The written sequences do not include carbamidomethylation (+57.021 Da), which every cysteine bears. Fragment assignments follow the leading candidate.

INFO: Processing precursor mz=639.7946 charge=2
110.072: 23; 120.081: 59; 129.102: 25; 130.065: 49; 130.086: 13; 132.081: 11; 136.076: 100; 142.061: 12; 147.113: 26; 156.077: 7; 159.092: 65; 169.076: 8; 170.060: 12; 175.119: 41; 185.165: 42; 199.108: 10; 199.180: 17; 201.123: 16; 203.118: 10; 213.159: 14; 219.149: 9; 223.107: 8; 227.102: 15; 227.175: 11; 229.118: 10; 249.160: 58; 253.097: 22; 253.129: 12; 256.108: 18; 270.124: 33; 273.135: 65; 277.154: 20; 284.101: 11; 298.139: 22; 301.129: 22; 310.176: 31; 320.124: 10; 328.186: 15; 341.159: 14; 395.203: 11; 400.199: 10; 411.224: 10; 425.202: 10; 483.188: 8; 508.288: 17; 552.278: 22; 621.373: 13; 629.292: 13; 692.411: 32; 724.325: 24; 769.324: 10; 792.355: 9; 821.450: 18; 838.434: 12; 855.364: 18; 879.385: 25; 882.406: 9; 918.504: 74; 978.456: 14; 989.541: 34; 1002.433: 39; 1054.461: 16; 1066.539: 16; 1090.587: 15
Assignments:
147.113	y1 +K
310.176	y2 +Y
425.202	y3 +D
629.292	y5 +GF
792.355	y6 +Y
879.385	y7 +S
978.456	y8 +V
301.129	b2 +NW
400.199	b3 +V
129.102	y1-H2O
130.086	y1-NH3
284.101	b2-NH3
273.135	a2
320.124	internal-GFD
483.188	internal-YGFD
120.081	imm. F
136.076	imm. Y
159.092	imm. W
Leading candidate: NWVSYGFDYK, probability 99%
Mods: none
Theoretical neutral mass: 1277.5717 Da
Precursor mass error: +2.3 ppm
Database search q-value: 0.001
Neutral mass: 1277.575 Da
Order taken from the database: N1-W2, G6-F7

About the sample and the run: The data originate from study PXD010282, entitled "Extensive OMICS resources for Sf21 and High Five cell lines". The study's record names Spodoptera frugiperda and Trichoplusia ni. Protein cleavage by trypsin. Where isotope peaks gave a fragment's charge, it was converted to its singly charged m/z.